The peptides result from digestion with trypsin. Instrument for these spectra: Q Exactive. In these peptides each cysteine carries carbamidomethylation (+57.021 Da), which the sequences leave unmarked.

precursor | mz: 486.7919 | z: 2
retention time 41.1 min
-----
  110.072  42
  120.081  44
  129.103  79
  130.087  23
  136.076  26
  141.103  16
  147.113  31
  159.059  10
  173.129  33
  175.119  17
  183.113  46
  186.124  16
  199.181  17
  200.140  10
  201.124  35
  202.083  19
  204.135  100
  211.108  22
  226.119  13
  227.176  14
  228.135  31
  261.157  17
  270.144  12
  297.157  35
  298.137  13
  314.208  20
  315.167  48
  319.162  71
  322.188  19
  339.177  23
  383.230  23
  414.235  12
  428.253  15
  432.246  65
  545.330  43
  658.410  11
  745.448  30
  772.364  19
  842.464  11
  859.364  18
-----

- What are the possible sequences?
  INSLILDGK (prob. 0.99)

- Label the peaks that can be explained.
  129.103,y1-H2O
130.087,y1-NH3
147.113,y1
173.129,internal SL-CO
183.113,internal SL-H2O
186.124,y2-H2O
199.181,internal LI-CO
200.140,a2
201.124,internal SL
202.083,internal NS
204.135,y2
211.108,b2-NH3
227.176,internal LI
228.135,b2
297.157,b3-H2O
298.137,b3-NH3
314.208,internal SLI
315.167,b3
319.162,y3
414.235,y4-H2O
428.253,b4
432.246,y4
545.330,y5
658.410,y6
745.448,y7
842.464,y8-NH3